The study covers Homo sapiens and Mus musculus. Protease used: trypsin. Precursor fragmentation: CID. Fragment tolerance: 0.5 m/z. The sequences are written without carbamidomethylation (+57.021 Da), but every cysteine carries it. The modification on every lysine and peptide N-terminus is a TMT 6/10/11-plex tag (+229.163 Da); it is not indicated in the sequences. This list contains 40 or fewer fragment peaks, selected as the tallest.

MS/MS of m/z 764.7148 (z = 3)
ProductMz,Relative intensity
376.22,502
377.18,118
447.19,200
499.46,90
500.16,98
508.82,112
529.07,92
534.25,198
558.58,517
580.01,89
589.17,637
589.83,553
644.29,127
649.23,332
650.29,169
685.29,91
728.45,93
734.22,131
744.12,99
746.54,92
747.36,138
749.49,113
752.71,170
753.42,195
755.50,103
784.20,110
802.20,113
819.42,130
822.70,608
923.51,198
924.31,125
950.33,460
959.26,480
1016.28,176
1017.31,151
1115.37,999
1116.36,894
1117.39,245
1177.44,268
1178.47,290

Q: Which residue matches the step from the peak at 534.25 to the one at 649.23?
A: The two peaks differ by 114.98; this matches aspartate (D), residue mass 115.03.

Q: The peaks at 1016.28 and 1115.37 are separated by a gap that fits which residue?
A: Difference 99.09, in line with valine (V) (residue mass 99.07).

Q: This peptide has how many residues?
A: It contains 18 residues.

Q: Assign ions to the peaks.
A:
m/z 1115.37: b8
m/z 1116.36: b8 13C
m/z 589.17: y10(2+)
m/z 822.70: b14(2+)
m/z 376.22: y1
m/z 959.26: b17(2+)
m/z 649.23: y4
m/z 1177.44: y10
m/z 447.19: y2
m/z 534.25: y3
m/z 923.51: b16(2+)
m/z 1016.28: b7
m/z 747.36: y13(2+)
m/z 819.42: y6
m/z 377.18: y1 13C
m/z 728.45: b12-H2O(2+)
m/z 685.29: b4

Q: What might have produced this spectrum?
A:
- ENPDDSEVPSSSGIDSAK (prob. 99%)